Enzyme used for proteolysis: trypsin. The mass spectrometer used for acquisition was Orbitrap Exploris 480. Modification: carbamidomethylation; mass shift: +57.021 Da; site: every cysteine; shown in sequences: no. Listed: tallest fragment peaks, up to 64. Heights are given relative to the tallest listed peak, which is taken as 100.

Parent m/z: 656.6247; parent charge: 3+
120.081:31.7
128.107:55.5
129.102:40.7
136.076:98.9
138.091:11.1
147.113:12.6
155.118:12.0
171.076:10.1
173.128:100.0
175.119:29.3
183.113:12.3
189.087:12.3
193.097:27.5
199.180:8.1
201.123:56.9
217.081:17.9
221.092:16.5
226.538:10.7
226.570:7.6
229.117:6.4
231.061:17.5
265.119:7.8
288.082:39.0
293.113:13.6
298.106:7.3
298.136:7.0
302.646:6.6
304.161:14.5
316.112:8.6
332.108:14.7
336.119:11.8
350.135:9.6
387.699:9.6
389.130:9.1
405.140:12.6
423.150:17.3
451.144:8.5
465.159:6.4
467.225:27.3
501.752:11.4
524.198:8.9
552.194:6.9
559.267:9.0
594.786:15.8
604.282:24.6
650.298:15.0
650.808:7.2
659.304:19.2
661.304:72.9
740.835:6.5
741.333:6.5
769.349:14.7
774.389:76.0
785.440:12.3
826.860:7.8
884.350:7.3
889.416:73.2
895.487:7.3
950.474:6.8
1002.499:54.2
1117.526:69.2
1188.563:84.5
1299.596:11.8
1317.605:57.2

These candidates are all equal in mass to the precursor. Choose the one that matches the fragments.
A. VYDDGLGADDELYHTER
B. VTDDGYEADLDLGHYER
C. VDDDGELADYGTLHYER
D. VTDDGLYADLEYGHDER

The peptide is VTDDGYEADLDLGHYER (B). Series b and y, matched ions: 2 for A, 21 for B, 5 for C and 6 for D.

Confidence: 0.99
Assigned peaks:
136.076 Y immonium
173.128 a2
175.119 y1
183.113 b2-18
189.087 internal-TD-28
193.097 internal-GY-28
201.123 b2
217.081 internal-TD
221.092 internal-GY
229.117 internal-DL
231.061 internal-DD
265.119 internal-YE-28
288.082 internal-DDG
293.113 internal-YE
298.136 b3-18
302.646 y4^2+
304.161 y2
316.112 internal-EAD
332.108 internal-TDD
336.119 internal-DGY
350.135 internal-GYE
387.699 y6^2+
389.130 internal-TDDG
451.144 internal-DDGY
465.159 internal-DGYE
467.225 y3
501.752 y8^2+
559.267 y9^2+
594.786 y10^2+
604.282 y4
650.298 y11-18^2+
659.304 y11^2+
661.304 y5
740.835 y12^2+
741.333 y12^2+ iso1
769.349 y13^2+
774.389 y6
826.860 y14^2+
889.416 y7
1002.499 y8
1117.526 y9
1188.563 y10
1299.596 y11-18
1317.605 y11